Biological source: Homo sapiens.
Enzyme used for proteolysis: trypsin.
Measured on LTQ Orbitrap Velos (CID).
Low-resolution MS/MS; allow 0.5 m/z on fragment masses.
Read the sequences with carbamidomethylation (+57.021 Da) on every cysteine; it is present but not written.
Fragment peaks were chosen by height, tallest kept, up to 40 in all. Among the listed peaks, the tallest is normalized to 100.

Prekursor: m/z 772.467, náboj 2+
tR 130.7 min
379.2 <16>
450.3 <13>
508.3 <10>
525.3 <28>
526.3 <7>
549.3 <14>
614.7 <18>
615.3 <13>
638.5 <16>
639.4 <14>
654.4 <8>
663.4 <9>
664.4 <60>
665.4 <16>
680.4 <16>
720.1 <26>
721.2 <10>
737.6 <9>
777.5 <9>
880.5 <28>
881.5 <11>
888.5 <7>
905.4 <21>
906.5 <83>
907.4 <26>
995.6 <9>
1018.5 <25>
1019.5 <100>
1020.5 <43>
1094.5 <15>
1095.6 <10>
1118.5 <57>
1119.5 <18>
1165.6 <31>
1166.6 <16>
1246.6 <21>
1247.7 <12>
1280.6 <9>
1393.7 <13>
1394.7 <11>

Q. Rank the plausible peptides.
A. ALIQVLELDVADIK(+4.03)
Reliability: 99%
Runners-up: -

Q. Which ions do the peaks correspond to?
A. y3 at 379.2 | y4 at 450.3 | b5-NH3 at 508.3 | b5 at 525.3 | b5 M+1 at 526.3 | y5 at 549.3 | b6 at 638.5 | y6 at 664.4 | y6 M+1 at 665.4 | y12++ at 680.4 | y7 at 777.5 | b8 at 880.5 | b8 M+1 at 881.5 | y8-H2O at 888.5 | y8 at 906.5 | y8 M+1 at 907.4 | b9 at 995.6 | y9 at 1019.5 | y9 M+1 at 1020.5 | b10 at 1094.5 | b10 M+1 at 1095.6 | y10 at 1118.5 | y10 M+1 at 1119.5 | b11 at 1165.6 | b11 M+1 at 1166.6 | y11 at 1246.6 | y11 M+1 at 1247.7 | b12 at 1280.6 | b13 at 1393.7 | b13 M+1 at 1394.7

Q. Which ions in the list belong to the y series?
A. y3, y4, y5, y6, y7, y8, y9, y10, y11 and y12.

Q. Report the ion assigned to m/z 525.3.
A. The peak at m/z 525.3 is assigned to b5, which represents the first 5 residues (ALIQV), charge 1+.

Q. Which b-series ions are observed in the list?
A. b5, b6, b8, b9, b10, b11, b12 and b13.